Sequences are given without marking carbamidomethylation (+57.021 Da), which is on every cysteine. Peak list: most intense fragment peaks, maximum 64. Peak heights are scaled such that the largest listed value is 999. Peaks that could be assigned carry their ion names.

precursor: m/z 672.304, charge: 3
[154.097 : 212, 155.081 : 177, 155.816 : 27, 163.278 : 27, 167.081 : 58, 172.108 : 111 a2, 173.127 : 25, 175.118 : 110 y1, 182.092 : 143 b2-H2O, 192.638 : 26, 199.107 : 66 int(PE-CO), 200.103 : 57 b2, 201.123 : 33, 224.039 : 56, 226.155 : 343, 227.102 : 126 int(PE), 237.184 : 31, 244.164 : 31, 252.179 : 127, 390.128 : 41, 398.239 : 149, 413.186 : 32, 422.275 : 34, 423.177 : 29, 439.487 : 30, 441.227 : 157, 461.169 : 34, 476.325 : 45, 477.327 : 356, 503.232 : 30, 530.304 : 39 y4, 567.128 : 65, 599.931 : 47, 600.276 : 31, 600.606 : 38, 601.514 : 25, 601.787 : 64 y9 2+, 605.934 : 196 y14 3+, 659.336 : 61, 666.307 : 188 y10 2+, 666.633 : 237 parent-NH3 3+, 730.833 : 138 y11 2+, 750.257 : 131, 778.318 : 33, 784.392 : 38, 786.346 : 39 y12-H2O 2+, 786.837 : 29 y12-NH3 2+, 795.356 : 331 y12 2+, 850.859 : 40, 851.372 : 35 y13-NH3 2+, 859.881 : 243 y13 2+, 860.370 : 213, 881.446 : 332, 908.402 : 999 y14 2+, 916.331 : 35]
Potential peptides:
* QAPEEEEEREEEQLNR (secure)
Elemental formula: C80H127N25O36
Calculated mass: 2013.8876 Da
From protein: pre-rRNA 2'-O-ribose RNA methyltransferase FTSJ3 (Ftsj3, Q9DBE9)
Protein's organism: Mus musculus
Stretches of unproven order: Q1-A2, E8-E12, Q13-N15

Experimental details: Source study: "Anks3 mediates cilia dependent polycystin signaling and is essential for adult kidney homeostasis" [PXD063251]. organism=Mus musculus. Experimental condition: strain: Pkd1 flox/flox; Pax8rtTA; TetOCre; material: primary kidney cell culture; extract: anti-Anks3 immunoprecipitate, 75 kDa gel band. The proteins had been digested by trypsin. The mass spectrometer was Q Exactive Plus.